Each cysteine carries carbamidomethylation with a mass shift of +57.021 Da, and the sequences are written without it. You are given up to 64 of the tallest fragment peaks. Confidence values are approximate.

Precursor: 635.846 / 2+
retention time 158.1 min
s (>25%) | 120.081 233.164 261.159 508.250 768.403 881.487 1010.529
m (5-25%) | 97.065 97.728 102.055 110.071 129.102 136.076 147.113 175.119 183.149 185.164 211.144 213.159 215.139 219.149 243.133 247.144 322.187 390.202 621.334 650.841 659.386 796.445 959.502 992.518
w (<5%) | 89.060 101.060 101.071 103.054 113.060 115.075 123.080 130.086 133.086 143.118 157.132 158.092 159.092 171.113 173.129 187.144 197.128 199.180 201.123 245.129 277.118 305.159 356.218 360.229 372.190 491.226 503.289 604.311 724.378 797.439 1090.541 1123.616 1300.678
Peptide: FLELFLGEFR - high
Modified residues: none
Calculated monoisotopic mass: 1269.6758 Da
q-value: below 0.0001
Interpreted peaks:
102.06 imm. E
120.08 imm. F
143.12 internal LG-CO
158.09 y(1)-NH3
171.11 internal LG
175.12 y(1)
215.14 internal LE-CO
233.16 a(2)
243.13 internal LE
261.16 b(2)
277.12 internal EF
305.16 y(2)-NH3
322.19 y(2)
356.22 internal LEL
372.19 b(3)-H2O
390.20 b(3)
491.23 y(4)-NH3
503.29 b(4)
508.25 y(4)
604.31 y(5)-NH3
621.33 y(5)
768.40 y(6)
881.49 y(7)
992.52 y(8)-H2O
1010.53 y(8)
1123.62 y(9)

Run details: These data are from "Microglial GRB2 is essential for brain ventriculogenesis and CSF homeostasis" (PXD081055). The biological material was derived from Mus musculus. Sample conditions: material: whole brain; genotype: wild type (Grb2 fl/fl control). Proteolysis was carried out with trypsin. The measurements used Q Exactive Plus as the mass spectrometer and HCD for fragmentation.